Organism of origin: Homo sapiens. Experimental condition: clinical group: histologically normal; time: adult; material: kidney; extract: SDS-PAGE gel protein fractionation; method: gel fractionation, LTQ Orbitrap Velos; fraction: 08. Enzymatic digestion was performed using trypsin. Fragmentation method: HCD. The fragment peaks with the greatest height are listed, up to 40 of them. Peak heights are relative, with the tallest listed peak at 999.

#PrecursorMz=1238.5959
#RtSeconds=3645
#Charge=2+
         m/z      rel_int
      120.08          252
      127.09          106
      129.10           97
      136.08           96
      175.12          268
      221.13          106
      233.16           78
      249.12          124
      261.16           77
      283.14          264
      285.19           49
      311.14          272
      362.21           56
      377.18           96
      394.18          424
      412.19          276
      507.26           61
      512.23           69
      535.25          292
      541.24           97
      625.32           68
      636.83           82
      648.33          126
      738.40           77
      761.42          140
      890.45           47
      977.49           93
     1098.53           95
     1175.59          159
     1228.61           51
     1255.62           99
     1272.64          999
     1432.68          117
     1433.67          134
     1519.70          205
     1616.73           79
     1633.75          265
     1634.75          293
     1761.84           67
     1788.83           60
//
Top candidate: FYTFLK(carb)NSC(cam)PPTSELLGTSDR (confidence 98%)
PTMs: carbamylation on K6 and carbamidomethylation on C9 | Monoisotopic mass: 2475.1740 Da | Mass error: +1.3 ppm | Intensity explained: 90% | Cleavages seen: 14 of 20 | Measured neutral mass: 2475.177 Da
Labelled peaks:
ion	m/z
Imm-F	120.08
Imm-Y	136.08
y1	175.12
int(TF-CO)	221.13
int(FL-CO)	233.16
int(TF)	249.12
int(FL)	261.16
a2	283.14
int(LK(carb))	285.19
b2	311.14
int(TFL)	362.21
y3	377.18
b3-H2O	394.18
b3	412.19
int(PPTSE)	512.23
y5	535.25
b4-H2O	541.24
int(PPTSEL)	625.32
y12^2	636.83
y6	648.33
y7	761.42
y8	890.45
y9	977.49
y11	1175.59
y12-NH3	1255.62
y12	1272.64
y13	1432.68
y13+i	1433.67
y14	1519.70
y15-NH3	1616.73
y15	1633.75
y15+i	1634.75